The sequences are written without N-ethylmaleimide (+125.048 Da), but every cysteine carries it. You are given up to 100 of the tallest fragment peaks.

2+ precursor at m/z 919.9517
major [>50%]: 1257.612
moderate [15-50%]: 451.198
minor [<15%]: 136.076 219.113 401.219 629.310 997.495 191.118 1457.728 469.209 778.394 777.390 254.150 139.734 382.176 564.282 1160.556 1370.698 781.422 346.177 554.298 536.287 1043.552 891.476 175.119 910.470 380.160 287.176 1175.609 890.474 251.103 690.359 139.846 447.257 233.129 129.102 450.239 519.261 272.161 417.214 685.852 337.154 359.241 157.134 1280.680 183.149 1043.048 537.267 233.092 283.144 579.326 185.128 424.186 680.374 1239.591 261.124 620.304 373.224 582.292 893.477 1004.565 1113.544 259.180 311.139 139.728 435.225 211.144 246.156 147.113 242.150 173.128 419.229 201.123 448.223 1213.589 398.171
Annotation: immonium Y = 136.076 | internal LA-CO = 157.134 | internal SL-CO = 173.128 | y1 = 175.119 | internal LP-CO = 183.149 | internal LA = 185.128 | a2 = 191.118 | internal SL = 201.123 | internal LP = 211.144 | b2 = 219.113 | internal YS-H2O = 233.092 | internal PY-CO = 233.129 | y2 = 246.156 | internal YS = 251.103 | internal PY = 261.124 | internal FY-CO = 283.144 | internal FY = 311.139 | y3 = 359.241 | internal FYS-H2O = 380.160 | b3 = 382.176 | internal FYS = 398.171 | internal TGYL = 435.225 | b4-H2O = 451.198 | b4 = 469.209 | a5 = 554.298 | b5-H2O = 564.282 | y5 = 579.326 | b5 = 582.292 | y11-H2O 2+ = 620.304 | y11 2+ = 629.310 | y6 = 680.374 | y12 2+ = 685.852 | y7 = 781.422 | y8 = 910.470 | y9 = 997.495 | y10 = 1160.556 | y11-H2O = 1239.591 | y11 = 1257.612 | y12 = 1370.698 | y13 = 1457.728
Peptide matches:
1. AFYSLPYSETTGYLAR: almost certain, 99%
Chemical formula: C86H123N19O26 | Monoisotopic mass: 1837.8887 Da | Matched intensity: 71% | Bond coverage: 13 of 15 | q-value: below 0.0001 | Neutral mass: 1837.889 Da

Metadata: Source species: Drosophila melanogaster. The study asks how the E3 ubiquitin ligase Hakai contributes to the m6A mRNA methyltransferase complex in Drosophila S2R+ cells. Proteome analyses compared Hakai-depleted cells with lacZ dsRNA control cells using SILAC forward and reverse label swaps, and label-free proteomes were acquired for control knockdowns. The protein sample was treated with trypsin for digestion. Mass spectrometer: Q Exactive Plus. Fragmentation method: HCD.